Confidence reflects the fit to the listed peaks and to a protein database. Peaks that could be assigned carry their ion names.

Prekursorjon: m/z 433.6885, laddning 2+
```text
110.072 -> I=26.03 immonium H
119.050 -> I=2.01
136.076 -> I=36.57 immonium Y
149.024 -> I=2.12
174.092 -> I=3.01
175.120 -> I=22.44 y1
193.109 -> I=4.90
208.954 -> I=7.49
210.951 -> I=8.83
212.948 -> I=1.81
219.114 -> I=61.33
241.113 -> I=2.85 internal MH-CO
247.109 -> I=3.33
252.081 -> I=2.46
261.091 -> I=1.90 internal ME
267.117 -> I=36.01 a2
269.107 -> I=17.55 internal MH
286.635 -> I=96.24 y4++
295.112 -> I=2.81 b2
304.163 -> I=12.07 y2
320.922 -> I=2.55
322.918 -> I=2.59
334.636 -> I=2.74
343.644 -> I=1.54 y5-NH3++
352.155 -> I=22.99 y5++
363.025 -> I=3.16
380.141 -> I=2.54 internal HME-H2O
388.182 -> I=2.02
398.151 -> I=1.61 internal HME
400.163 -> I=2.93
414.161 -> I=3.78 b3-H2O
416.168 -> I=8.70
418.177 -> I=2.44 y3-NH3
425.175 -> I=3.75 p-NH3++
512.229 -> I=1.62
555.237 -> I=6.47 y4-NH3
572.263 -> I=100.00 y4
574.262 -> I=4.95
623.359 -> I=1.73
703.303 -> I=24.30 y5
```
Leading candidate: YMHMER
Confidence: 85%
Modified residues: none
Precursor error: +5.7 ppm
Intensity explained: 76%
Bonds covered: 4 of 5
Organism: Homo sapiens
Precursor neutral mass: 865.362 Da
Order not shown by the fragments: H3-M4

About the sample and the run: In terms of species, the sample is from Homo sapiens. The fragmentation method was HCD.